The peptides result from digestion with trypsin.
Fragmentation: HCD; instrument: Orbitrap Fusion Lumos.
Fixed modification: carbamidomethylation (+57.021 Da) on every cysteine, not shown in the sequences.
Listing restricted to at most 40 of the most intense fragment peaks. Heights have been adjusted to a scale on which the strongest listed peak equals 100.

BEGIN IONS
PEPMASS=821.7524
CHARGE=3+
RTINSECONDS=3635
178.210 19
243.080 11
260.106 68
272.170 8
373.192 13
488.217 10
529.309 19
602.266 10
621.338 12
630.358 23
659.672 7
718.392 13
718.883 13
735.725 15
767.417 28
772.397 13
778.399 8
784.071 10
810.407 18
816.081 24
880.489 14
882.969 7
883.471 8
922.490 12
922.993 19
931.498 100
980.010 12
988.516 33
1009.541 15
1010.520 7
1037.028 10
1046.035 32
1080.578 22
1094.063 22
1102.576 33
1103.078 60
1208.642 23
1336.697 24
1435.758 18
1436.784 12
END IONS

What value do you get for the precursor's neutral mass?
2462.235 Da [(m/z − 1.00728) × 3].

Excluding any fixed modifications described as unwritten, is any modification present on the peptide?
Yes, it is modified: a diglycine remnant of ubiquitin on K8.

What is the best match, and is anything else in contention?
#1 MQLDNPSK[GG]VQQAELHTGSLPR (very high)

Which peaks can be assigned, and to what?
272.170 (y2), 529.309 (y5), 630.358 (y6), 767.417 (y7), 880.489 (y8), 1009.541 (y9), 1080.578 (y10), 1208.642 (y11), 1336.697 (y12), 1435.758 (y13), 718.392 (y13^2), 882.969 (y15^2), 931.498 (y16^2), 988.516 (y17^2), 1046.035 (y18^2), 1102.576 (y19^2), 260.106 (b2), 373.192 (b3), 488.217 (b4), 602.266 (b5), 922.490 (y16-H2O^2), 922.993 (y16-NH3^2), 980.010 (y17-NH3^2), 1037.028 (y18-H2O^2), 1094.063 (y19-NH3^2), 243.080 (b2-NH3), 816.081 (prec-NH3^3), 883.471 (y15^2 13C), 1103.078 (y19^2 13C)

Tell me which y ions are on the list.
y2, y5, y6, y7, y8, y9, y10, y11, y12, y13, y15, y16, y17, y18 and y19.

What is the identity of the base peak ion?
Peak m/z 931.498 -> y16^2: the last 16 residues (PSKVQQAELHTGSLPR), charge 2+.

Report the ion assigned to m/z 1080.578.
The signal at m/z 1080.578 corresponds to y10, namely the last 10 residues (AELHTGSLPR), charge 1+.